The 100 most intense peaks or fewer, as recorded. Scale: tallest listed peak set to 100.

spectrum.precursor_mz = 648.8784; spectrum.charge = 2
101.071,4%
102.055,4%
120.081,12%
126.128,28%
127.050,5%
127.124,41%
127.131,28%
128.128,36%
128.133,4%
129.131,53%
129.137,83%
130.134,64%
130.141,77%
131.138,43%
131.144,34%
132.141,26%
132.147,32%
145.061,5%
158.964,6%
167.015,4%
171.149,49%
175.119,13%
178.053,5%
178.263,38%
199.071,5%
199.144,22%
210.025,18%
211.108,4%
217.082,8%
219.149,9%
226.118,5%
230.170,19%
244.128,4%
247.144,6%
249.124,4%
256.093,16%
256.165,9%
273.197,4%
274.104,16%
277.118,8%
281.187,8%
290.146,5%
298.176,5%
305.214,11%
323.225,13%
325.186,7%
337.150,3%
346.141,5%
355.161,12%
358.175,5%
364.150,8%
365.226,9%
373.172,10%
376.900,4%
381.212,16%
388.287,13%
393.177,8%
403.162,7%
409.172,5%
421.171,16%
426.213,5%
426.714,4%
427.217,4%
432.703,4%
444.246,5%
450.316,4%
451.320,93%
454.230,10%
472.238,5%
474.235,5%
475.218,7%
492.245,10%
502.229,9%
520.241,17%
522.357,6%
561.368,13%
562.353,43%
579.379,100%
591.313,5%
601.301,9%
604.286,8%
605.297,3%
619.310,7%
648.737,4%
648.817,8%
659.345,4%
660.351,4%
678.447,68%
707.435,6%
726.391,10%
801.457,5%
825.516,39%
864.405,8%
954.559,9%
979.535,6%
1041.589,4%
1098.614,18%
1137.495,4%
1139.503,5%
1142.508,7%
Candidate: VVGSEFVQK[TMTpro] (99%)
Monoisotopic mass: 1295.7410 Da
Error: +1.0 ppm
Explained intensity: 76%
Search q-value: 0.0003
Neutral mass: 1295.742 Da
Fragment matches:
y1	451.320
y2	579.379
y3	678.447
y4	825.516
y5	954.559
y6	1041.589
y7	1098.614
b2	199.144
b3	256.165
b5	472.238
b6	619.310
y2-18	561.368
y2-17	562.353
b4-18	325.186
b5-18	454.230
b6-18	601.301
a2	171.149
a5	444.246
a6	591.313
internal GS-18	127.050
internal GS	145.061
internal SE-18	199.071
internal SE	217.082
internal FV-28	219.149
internal VGS-18	226.118
internal VGS	244.128
internal FV	247.144
internal EF-28	249.124
internal GSE-18	256.093
internal GSE	274.104
internal EF	277.118
internal SEF-18	346.141
internal SEF	364.150
internal VGSE	373.172
internal GSEF	421.171
immonium Q	101.071
immonium E	102.055
immonium F	120.081
tag ion	305.214
tag reporter	126.128
tag reporter	127.124
tag reporter	127.131
tag reporter	128.128
tag reporter	128.133
tag reporter	129.131
tag reporter	129.137
tag reporter	130.134
tag reporter	130.141
tag reporter	131.138
tag reporter	131.144
tag reporter	132.141
tag reporter	132.147

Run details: Source species: Mus musculus. Conditions of this sample: material: heart. Digest: trypsin. The spectra come from Orbitrap Fusion Lumos, and fragmentation was by HCD.